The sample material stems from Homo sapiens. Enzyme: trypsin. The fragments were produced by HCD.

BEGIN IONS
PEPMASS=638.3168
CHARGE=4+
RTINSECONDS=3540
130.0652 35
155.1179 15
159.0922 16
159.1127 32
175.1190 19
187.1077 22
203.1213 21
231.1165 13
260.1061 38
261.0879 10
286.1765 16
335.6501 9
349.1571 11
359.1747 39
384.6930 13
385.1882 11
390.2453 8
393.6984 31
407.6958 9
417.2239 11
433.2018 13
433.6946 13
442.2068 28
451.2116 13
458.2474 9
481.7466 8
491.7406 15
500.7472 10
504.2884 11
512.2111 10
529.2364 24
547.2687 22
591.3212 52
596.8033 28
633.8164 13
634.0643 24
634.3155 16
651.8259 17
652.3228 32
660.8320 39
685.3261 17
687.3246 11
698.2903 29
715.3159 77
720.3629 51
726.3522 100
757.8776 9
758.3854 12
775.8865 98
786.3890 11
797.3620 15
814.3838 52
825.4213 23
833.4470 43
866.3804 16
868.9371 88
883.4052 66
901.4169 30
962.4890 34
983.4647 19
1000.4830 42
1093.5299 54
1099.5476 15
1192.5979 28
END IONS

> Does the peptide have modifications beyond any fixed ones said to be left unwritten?
Nope.

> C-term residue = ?
Residue: arginine (R).

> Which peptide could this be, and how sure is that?
QERDWVSVVMQVMELESNSKR
Match confidence: 99%

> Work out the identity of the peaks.
175.1190 [y1] | 390.2453 [y3] | 504.2884 [y4] | 591.3212 [y5] | 720.3629 [y6] | 833.4470 [y7] | 417.2239 [y7++] | 962.4890 [y8] | 481.7466 [y8++] | 1093.5299 [y9] | 547.2687 [y9++] | 1192.5979 [y10] | 596.8033 [y10++] | 660.8320 [y11++] | 726.3522 [y12++] | 775.8865 [y13++] | 825.4213 [y14++] | 868.9371 [y15++] | 529.2364 [b4] | 715.3159 [b5] | 814.3838 [b6] | 407.6958 [b6++] | 901.4169 [b7] | 451.2116 [b7++] | 1000.4830 [b8] | 500.7472 [b8++] | 1099.5476 [b9] | 651.8259 [y11-H2O++] | 652.3228 [y11-NH3++] | 512.2111 [b4-NH3] | 698.2903 [b5-NH3] | 349.1571 [b5-H2O++] | 797.3620 [b6-NH3] | 883.4052 [b7-H2O] | 442.2068 [b7-H2O++] | 983.4647 [b8-NH3] | 491.7406 [b8-H2O++] | 687.3246 [a5] | 786.3890 [a6] | 633.8164 [precursor-H2O++++] | 634.0643 [precursor-NH3++++] | 159.1127 [int(VS-CO)] | 187.1077 [int(VS)] | 203.1213 [int(VM-CO)] | 231.1165 [int(VM)] | 260.1061 [int(MQ)] | 261.0879 [int(ME)] | 286.1765 [int(VSV)] | 359.1747 [int(VMQ)] | 159.0922 [W immonium] | 634.3155 [precursor-NH3++++ 13C]

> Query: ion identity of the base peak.
m/z 726.3522 is labelled y12++, which refers to the last 12 residues (MQVMELESNSKR), charge 2+.

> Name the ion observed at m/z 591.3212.
mz=591.3212; ion=y5; description=the last 5 residues (SNSKR), charge 1+